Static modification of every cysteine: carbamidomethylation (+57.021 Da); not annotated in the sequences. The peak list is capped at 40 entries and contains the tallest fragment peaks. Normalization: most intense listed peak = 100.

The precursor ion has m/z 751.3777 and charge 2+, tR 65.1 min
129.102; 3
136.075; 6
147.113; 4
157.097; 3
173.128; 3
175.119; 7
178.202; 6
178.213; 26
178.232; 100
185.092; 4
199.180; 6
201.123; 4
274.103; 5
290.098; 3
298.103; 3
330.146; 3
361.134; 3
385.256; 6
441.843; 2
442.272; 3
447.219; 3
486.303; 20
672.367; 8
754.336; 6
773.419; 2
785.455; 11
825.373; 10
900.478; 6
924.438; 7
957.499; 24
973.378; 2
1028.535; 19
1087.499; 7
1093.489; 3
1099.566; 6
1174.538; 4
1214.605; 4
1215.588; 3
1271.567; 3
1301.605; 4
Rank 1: LSSDAAGDIADTPLR, secure, 99%
Mods: none; Formula: C62H104N18O25; Intensity explained: 36%; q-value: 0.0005; Measured neutral mass: 1500.741 Da
Fragment matches: 175.119 y1 | 385.256 y3 | 486.303 y4 | 672.367 y6 | 785.455 y7 | 900.478 y8 | 957.499 y9 | 1028.535 y10 | 1099.566 y11 | 1214.605 y12 | 201.123 b2 | 173.128 a2 | 274.103 internal SDA | 290.098 internal SSD | 361.134 internal SSDA

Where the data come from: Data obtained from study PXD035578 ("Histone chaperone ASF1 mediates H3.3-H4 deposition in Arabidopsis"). Sample origin: Arabidopsis thaliana. Protease: trypsin. Acquired with HCD fragmentation.